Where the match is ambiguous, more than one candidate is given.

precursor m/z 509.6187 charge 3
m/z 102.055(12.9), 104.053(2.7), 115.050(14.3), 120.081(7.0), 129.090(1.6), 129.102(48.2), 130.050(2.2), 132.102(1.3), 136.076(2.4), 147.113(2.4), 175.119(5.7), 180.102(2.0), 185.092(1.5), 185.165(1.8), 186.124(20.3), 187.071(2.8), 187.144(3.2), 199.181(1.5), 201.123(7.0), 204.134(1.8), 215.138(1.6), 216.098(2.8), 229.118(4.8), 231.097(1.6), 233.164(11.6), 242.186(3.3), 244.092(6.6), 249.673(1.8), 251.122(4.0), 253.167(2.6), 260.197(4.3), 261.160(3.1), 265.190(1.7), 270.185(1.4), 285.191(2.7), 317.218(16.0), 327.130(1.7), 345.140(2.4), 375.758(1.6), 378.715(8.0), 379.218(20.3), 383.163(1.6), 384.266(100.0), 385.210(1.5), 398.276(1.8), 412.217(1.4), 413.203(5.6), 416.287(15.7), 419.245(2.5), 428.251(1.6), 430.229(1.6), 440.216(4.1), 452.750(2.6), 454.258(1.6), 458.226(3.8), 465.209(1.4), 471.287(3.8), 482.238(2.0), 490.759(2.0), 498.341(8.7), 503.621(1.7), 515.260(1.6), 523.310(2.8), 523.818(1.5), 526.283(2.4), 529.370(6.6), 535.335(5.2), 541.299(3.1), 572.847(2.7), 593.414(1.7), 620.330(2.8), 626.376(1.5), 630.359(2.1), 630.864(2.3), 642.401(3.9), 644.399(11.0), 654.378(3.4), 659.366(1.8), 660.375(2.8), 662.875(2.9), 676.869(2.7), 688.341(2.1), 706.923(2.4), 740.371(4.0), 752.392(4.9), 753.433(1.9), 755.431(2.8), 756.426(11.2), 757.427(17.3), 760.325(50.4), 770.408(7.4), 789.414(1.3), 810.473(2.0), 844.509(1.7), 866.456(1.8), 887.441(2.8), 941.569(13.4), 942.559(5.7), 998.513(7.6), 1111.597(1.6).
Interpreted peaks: 136.076 [imm. Y] | 175.119 [y1] | 249.673 [y4 2+] | 375.758 [y6-NH3 2+] | 383.163 [b3] | 384.266 [y6 2+] | 465.209 [b4-NH3] | 482.238 [b4] | 498.341 [y4] | 503.621 [p-H2O 3+] | 515.260 [b8 2+] | 523.310 [y8 2+] | 572.847 [y9 2+] | 620.330 [b10 2+] | 630.359 [y10 2+] | 630.864 [y10 2+ isotope] | 676.869 [b11 2+] | 760.325 [b6]
Best match: [Gln->pyro-Glu]-QRDVYDLRPLLR, 99%
Formula: C68H111N21O19; Monoisotopic mass: 1525.8365 Da; Mass error: -1.5 ppm; Explained intensity: 31%; Precursor neutral mass: 1525.834 Da
Probably co-isolated: GGETLKPSIDLVGKI/3 at m/z 509.63, with 115.050 [b2] | 132.102 [y1] | 244.092 [b3] | 260.197 [y2] | 317.218 [y3] | 345.140 [b4] | 416.287 [y4] | 458.226 [b5] | 529.370 [y5] | 644.399 [y6] | 770.408 [b8] | 844.509 [y8] | 941.569 [y9] | 998.513 [b10] | 1111.597 [b11]

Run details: Proteolysis was carried out with trypsin. Measured on Orbitrap Exploris 480 (HCD).